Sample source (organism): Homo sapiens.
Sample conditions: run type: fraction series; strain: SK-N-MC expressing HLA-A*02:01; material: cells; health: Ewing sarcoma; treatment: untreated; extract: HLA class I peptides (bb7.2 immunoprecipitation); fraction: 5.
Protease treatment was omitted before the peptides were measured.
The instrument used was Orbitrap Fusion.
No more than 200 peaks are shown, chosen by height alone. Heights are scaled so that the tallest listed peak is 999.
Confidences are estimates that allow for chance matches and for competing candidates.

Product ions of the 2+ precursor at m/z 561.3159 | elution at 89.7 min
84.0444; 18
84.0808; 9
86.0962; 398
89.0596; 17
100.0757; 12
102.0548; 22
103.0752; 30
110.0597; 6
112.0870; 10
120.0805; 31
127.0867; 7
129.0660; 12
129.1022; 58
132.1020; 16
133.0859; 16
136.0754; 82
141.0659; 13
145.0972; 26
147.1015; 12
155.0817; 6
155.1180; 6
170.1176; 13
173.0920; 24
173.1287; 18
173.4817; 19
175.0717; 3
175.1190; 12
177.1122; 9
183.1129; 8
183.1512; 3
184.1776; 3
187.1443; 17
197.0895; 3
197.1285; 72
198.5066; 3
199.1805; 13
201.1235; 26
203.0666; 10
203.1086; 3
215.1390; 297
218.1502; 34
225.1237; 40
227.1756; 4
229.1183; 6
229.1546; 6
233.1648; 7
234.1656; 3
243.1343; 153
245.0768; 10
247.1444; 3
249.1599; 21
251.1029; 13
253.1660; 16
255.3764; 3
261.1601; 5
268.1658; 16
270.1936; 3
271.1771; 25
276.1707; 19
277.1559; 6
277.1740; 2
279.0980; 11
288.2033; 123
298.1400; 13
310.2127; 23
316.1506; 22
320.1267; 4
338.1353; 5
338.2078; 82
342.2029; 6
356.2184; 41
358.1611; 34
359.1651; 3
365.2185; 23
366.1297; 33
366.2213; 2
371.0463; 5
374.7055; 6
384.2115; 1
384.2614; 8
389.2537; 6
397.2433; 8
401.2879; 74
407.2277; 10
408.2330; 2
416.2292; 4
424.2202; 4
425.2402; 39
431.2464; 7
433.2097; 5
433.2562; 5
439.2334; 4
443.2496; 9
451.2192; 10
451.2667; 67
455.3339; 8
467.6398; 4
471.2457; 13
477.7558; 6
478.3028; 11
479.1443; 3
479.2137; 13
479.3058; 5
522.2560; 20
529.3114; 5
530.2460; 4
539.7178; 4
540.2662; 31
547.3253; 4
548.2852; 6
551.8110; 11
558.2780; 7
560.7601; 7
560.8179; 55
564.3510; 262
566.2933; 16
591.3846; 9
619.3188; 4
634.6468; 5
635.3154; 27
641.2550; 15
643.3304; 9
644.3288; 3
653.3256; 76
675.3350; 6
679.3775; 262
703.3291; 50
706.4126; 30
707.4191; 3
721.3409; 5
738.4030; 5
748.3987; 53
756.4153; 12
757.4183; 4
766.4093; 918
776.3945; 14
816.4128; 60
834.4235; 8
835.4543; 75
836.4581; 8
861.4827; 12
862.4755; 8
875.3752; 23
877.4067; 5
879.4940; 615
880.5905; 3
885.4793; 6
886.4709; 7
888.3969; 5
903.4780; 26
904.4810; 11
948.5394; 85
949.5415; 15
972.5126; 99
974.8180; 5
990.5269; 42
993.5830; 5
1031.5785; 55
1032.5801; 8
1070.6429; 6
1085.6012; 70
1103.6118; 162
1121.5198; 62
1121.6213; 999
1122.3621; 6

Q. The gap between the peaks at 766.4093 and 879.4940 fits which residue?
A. They sit 113.0847 apart, and that matches leucine or isoleucine (L/I) (residue mass 113.0841).

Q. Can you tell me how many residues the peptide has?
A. 9 amino acid residues.

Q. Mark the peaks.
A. y(1) +L (132.1020), y(2) +R (288.2033), y(3) +I (401.2879), y(4) +Y (564.3510), y(5) +D (679.3775), y(6) +S (766.4093), y(7) +L (879.4940), b(2) +EL (243.1343), b(3) +L (356.2184), b(4) +S (443.2496), b(5) +D (558.2780), b(6) +Y (721.3409), b(7) +I (834.4235), b(8) +R (990.5269), y(2)-H2O (270.1936), y(2)-NH3 (271.1771), y(3)-NH3 (384.2614), y(4)-NH3 (547.3253), y(6)-H2O (748.3987), y(6)-H2O++ (374.7055), y(7)-H2O (861.4827), y(7)-NH3 (862.4755), y(7)-H2O++ (431.2464), b(2)-H2O (225.1237), b(3)-H2O (338.2078), b(4)-H2O (425.2402), b(5)-H2O (540.2662), b(6)-H2O (703.3291), b(7)-H2O (816.4128), b(8)-H2O (972.5126), a(1) (102.0548), a(2) (215.1390), precursor (1121.6213), internal LS-CO (173.1287), internal SD-CO (175.0717), internal LS-H2O (183.1129), internal LL-CO (199.1805), internal LS (201.1235), internal SD (203.0666), internal LL (227.1756), internal YI-CO (249.1599), internal DY-CO (251.1029), internal YI (277.1559), internal DY (279.0980), internal LSD-H2O (298.1400), internal LSD (316.1506), internal SDY (366.1297), internal YIR (433.2562), internal LSDY (479.2137), internal DYIR (548.2852), immonium E-H2O (84.0444), immonium L/I (86.0962), immonium R-NH3 (112.0870), immonium Y (136.0754)

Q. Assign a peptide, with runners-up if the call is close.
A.
* ELLSDYIRL: high, 99%
Probably co-isolated: ATIEDILFKA (2+, m/z 560.82): b(2) (173.0920), y(2) (218.1502), y(3) (365.2185), y(4) (478.3028), b(5) (530.2460), y(5) (591.3846), b(6) (643.3304), y(6) (706.4126), b(7) (756.4153), y(7) (835.4543), b(8) (903.4780), y(8) (948.5394), b(9) (1031.5785)